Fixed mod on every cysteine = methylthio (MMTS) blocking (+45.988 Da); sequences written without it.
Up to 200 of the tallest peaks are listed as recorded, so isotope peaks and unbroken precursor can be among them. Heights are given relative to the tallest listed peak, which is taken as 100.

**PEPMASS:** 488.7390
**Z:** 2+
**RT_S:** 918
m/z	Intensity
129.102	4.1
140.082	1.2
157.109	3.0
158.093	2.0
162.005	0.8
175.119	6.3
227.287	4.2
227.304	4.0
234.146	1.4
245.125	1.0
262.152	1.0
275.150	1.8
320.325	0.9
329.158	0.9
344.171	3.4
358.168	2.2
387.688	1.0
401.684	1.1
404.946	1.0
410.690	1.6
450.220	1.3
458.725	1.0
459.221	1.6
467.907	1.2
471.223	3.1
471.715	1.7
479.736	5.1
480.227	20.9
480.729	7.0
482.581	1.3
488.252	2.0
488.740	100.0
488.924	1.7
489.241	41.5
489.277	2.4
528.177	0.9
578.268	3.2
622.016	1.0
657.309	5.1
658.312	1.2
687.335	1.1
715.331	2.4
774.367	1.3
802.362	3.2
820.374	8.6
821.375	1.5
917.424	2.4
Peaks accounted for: 175.119 y1, 262.152 y2, 657.309 y7, 329.158 y7 2+, 820.374 y8, 410.690 y8 2+, 578.268 b6, 715.331 b7, 358.168 b7 2+, 802.362 b8, 401.684 b8 2+, 157.109 y1-H2O, 158.093 y1-NH3, 245.125 y2-NH3, 687.335 a7, 774.367 a8, 479.736 parent-H2O 2+, 480.227 parent-NH3 2+, 488.740 parent 2+, 480.729 parent-NH3 2+ 13C, 489.241 parent 2+ 13C, 658.312 y7 13C, 821.375 y8 13C
Peptide candidates: {"RYGSGGHSR": "98%"}
Modifications: none
Molecular formula: C39H61N17O13
Cleavages seen: 5 of 8
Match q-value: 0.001
Measured neutral mass: 975.463 Da

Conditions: Sample organism: Arabidopsis thaliana. Sample conditions: strain: Col-0; material: seedlings, 7-day-old; extract: streptavidin pull-down of biotinylated proteins, on-bead trypsin digest. Cleaved with trypsin. Instrument = Orbitrap Exploris 480; fragmentation = HCD.